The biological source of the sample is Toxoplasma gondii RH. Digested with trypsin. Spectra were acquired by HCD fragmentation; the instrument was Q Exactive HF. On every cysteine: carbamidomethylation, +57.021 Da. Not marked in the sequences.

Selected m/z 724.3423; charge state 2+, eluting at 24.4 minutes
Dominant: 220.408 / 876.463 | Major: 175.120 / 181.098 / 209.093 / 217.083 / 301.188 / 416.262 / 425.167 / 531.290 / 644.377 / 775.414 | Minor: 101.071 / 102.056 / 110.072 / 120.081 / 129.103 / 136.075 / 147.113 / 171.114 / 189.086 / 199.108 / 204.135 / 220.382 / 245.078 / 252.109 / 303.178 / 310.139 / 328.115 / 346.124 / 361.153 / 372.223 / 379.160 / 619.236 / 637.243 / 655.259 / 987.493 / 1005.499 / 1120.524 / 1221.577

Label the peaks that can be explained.
| m/z | ion |
|---|---|
| 175.120 | y1+ +R |
| 303.178 | y2+ +Q |
| 416.262 | y3+ +L |
| 531.290 | y4+ +D |
| 644.377 | y5+ +L |
| 775.414 | y6+ +M |
| 876.463 | y7+ +T |
| 1005.499 | y8+ +E |
| 1120.524 | y9+ +D |
| 1221.577 | y10+ +T |
| 987.493 | y8-H2O+ |
| 209.093 | b2-H2O+ |
| 310.139 | b3-H2O+ |
| 425.167 | b4-H2O+ |
| 655.259 | b6-H2O+ |
| 102.056 | a1+ |
| 199.108 | a2+ |
| 189.086 | int TD-CO |
| 217.083 | int TD |
| 245.078 | int DE |
| 328.115 | int TDE-H2O |
| 346.124 | int TDE |
| 101.071 | imm(Q) |

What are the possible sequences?
EPTDETMLDLQR
Posterior probability: 0.99
Could also be: none close